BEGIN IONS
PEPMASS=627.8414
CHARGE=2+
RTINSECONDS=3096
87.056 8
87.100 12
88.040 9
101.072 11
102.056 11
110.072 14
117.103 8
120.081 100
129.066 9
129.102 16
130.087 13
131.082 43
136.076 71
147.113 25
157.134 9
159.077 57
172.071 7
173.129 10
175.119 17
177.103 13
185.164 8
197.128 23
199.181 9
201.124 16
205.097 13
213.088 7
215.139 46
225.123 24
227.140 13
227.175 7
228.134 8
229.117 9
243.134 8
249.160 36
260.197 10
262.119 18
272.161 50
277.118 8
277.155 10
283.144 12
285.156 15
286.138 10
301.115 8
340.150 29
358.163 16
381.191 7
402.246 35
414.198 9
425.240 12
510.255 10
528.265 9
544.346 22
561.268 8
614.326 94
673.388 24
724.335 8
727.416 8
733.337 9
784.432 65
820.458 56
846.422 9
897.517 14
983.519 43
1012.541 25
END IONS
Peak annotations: 147.113 y1 +K; 260.197 y2 +I; 544.346 y5 +GNL; 673.388 y6 +E; 820.458 y7 +F; 983.519 y8 +Y; 159.077 b2 +SA; 272.161 b3 +L; 129.102 y1-H2O; 130.087 y1-NH3; 131.082 a2; 285.156 int. GNL; 301.115 int. EGN; 414.198 int. EGNL; 87.056 immonium N; 102.056 immonium E; 120.081 immonium F; 136.076 immonium Y
Candidate: SALYFEGNLIK
Estimated probability: 99%
Precursor mass error: +2.1 ppm
Intensity explained: 43%
Bonds covered: 7 of 10
Observed mass: 1253.668 Da
Residues whose order the peaks leave open: S1-A2, G7-L9
Likely also present: EIDIGIPDAVGR (2+, m/z 627.84): 175.119 y1; 243.134 b2; 358.163 b3; 402.246 y4; 528.265 b5; 614.326 y6; 784.432 y8; 897.517 y9; 1012.541 y10

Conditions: Protease for the digest: trypsin. Frag. method: HCD.